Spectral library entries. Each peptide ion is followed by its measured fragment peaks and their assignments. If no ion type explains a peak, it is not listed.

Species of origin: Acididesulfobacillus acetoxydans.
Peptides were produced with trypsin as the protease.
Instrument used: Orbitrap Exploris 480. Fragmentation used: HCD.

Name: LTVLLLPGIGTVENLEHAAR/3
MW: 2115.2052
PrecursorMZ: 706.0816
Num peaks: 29
110.072 63 immonium H
155.083 91 internal PG
175.121 53 y1
185.166 72 internal VL-CO
187.145 73 a2
197.130 95 b2-H2O
199.182 62 internal LL-CO
213.162 71 internal VL
215.141 126 b2
227.176 102 internal LL
296.199 185 b3-H2O
326.246 96 internal VLL
409.284 72 b4-H2O
427.295 123 b4
454.253 92 y4
522.364 88 b5-H2O
598.805 72 y11++
655.351 78 y12++
683.859 58 y13++
723.377 121 y14-H2O++
723.880 132 y14-NH3++
732.386 999 y14++
788.925 195 y15++
810.427 61 y7
939.468 119 y8
1038.545 104 y9
1196.609 197 y11
1366.728 62 y13
1463.781 162 y14
Match confidence: almost certain

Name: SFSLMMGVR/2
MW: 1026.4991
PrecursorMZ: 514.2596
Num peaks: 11
120.082 355 immonium F
175.120 263 y1
207.114 982 a2
235.110 248 b2
304.131 186 b3-H2O
322.141 112 b3
462.252 208 y4
593.292 465 y5
706.380 263 y6
776.388 89 y7-NH3
793.410 999 y7
Match confidence: almost certain

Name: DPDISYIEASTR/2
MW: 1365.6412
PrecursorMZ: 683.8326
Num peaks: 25
136.076 56 immonium Y
175.120 91 y1
185.093 125 a2
201.125 52 internal IS
213.088 198 b2
229.121 27 internal DI
310.106 61 b3-H2O
326.176 37 internal PDI
328.116 717 b3
346.176 20 y3-NH3
363.201 28 y3
413.205 134 a4
434.239 65 y4
441.198 86 b4
510.225 44 b5-H2O
528.233 55 b5
563.282 172 y5
673.291 36 b6-H2O
676.368 211 y6
839.429 313 y7
908.454 36 y8-H2O
909.459 39 y8-H2O isotope
926.463 999 y8
1039.545 162 y9
1154.578 135 y10
Match confidence: almost certain